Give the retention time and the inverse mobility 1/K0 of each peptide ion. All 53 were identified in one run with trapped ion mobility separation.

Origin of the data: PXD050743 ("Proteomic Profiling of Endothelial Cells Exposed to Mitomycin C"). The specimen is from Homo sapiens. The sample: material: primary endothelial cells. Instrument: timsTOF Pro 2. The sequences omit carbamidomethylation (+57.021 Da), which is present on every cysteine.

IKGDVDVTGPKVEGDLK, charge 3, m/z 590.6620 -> 1/K0 0.927, RT 18.2 min
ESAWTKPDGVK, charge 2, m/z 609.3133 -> 1/K0 0.914, RT 11.5 min
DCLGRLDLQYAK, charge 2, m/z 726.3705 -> 1/K0 1.056, RT 28.1 min
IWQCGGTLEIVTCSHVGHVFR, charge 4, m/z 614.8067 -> 1/K0 0.889, RT 41.8 min
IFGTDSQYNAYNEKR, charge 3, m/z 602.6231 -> 1/K0 0.886, RT 17.5 min
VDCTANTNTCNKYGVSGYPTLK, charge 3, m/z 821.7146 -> 1/K0 0.951, RT 21.7 min
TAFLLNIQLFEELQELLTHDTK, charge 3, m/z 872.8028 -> 1/K0 1.059, RT 64.1 min
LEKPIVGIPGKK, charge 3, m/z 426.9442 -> 1/K0 0.763, RT 16.7 min
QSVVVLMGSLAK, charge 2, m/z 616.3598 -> 1/K0 0.941, RT 44.1 min
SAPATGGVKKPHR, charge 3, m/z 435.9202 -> 1/K0 0.785, RT 5.4 min
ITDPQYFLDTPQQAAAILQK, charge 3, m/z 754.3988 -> 1/K0 0.991, RT 54.7 min
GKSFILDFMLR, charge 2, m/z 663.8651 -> 1/K0 0.969, RT 55.2 min
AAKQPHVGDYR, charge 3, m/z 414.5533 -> 1/K0 0.773, RT 6.9 min
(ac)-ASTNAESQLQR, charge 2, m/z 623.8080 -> 1/K0 0.932, RT 13.0 min
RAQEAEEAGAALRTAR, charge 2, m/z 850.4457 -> 1/K0 1.049, RT 11.5 min
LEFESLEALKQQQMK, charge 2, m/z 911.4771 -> 1/K0 1.215, RT 37.0 min
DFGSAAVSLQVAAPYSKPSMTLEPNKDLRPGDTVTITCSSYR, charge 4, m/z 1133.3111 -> 1/K0 1.161, RT 47.8 min
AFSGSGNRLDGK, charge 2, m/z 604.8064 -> 1/K0 0.934, RT 8.2 min
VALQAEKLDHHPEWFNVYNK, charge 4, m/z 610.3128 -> 1/K0 0.881, RT 32.6 min
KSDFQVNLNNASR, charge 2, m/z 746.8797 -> 1/K0 0.997, RT 17.5 min
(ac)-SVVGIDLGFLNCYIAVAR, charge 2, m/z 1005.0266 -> 1/K0 1.235, RT 64.1 min
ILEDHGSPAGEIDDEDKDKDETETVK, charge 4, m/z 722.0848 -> 1/K0 0.945, RT 15.4 min
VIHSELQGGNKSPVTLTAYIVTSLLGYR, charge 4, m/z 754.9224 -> 1/K0 0.889, RT 62.7 min
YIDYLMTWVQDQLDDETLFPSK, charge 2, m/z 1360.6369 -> 1/K0 1.368, RT 63.1 min
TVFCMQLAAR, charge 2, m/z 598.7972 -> 1/K0 0.894, RT 34.0 min
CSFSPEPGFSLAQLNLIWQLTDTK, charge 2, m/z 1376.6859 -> 1/K0 1.377, RT 63.1 min
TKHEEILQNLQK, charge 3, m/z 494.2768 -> 1/K0 0.798, RT 14.0 min
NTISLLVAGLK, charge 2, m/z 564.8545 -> 1/K0 0.892, RT 50.3 min
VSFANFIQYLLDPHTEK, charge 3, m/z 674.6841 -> 1/K0 0.901, RT 63.1 min
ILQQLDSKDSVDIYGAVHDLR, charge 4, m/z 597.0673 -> 1/K0 0.866, RT 40.7 min
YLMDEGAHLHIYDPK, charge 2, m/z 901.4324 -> 1/K0 1.135, RT 30.0 min
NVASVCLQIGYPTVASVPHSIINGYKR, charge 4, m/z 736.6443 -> 1/K0 0.991, RT 49.3 min
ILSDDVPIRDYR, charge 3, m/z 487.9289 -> 1/K0 0.822, RT 25.7 min
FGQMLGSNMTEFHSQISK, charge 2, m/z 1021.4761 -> 1/K0 1.229, RT 34.4 min
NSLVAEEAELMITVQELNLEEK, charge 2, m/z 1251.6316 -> 1/K0 1.341, RT 61.7 min
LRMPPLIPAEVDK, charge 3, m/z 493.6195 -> 1/K0 0.753, RT 41.5 min
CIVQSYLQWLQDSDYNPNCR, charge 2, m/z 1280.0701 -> 1/K0 1.274, RT 57.2 min
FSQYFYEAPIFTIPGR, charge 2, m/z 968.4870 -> 1/K0 1.170, RT 58.1 min
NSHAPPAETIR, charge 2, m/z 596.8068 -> 1/K0 0.892, RT 8.0 min
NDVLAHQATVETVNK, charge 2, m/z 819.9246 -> 1/K0 1.072, RT 14.7 min
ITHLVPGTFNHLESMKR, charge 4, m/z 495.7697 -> 1/K0 0.818, RT 25.0 min
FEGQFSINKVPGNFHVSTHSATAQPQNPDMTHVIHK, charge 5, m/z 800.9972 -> 1/K0 1.072, RT 32.3 min
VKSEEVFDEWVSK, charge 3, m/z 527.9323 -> 1/K0 0.758, RT 32.1 min
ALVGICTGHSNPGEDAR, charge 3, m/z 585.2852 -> 1/K0 0.830, RT 17.0 min
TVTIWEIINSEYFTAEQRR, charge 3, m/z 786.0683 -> 1/K0 1.006, RT 60.4 min
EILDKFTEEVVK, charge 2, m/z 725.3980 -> 1/K0 1.050, RT 36.6 min
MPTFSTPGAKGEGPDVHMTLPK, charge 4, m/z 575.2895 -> 1/K0 0.924, RT 34.1 min
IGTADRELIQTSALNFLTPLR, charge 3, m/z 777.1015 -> 1/K0 1.008, RT 57.5 min
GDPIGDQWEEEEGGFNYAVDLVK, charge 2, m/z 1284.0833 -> 1/K0 1.349, RT 55.1 min
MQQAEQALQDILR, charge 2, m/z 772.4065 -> 1/K0 1.039, RT 46.2 min
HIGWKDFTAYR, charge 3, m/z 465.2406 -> 1/K0 0.809, RT 26.1 min
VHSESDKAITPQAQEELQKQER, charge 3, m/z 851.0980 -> 1/K0 1.066, RT 12.0 min
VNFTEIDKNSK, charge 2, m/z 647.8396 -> 1/K0 0.969, RT 15.3 min